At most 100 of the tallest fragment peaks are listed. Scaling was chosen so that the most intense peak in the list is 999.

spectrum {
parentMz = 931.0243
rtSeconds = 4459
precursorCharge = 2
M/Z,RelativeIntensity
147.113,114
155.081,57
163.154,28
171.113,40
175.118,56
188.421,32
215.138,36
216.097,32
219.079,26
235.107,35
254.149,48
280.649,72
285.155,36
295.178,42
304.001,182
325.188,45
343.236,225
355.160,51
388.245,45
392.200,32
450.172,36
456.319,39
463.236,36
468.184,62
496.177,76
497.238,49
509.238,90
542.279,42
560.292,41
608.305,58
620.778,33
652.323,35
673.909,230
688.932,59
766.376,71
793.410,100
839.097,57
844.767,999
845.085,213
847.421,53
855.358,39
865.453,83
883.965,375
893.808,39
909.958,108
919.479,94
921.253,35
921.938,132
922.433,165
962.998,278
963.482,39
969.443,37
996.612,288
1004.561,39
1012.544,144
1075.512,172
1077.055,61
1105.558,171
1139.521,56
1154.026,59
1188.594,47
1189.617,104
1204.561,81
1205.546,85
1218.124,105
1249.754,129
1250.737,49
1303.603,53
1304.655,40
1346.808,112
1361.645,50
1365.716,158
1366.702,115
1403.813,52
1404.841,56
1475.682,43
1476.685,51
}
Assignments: 147.113: y1 | 171.113: b2 | 254.149: b3-H2O | 325.188: b4-H2O | 343.236: y3 | 456.319: y4 | 497.238: b6-H2O | 673.909: y13++ | 766.376: b9 | 996.612: y9 | 1249.754: y12 | 1346.808: y13
Best match: VATADGPPGVPTQTIIPVK (very high)
PTMs: none
Formula: C84H141N21O26
Precursor error: -0.9 ppm
Bonds covered: 8 of 18
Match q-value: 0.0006
Protein: FERM and PDZ domain-containing protein 1 (FRMPD1, A0A3Q1MKD5)
Position in protein: 37-55
Measured neutral mass: 1860.034 Da

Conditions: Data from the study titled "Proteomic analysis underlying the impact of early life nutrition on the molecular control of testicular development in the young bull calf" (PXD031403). The origin of the sample is Bos taurus. Sample details: material: testes parenchyma. Digestion protease: trypsin. Instrument = Q Exactive; fragmentation = HCD.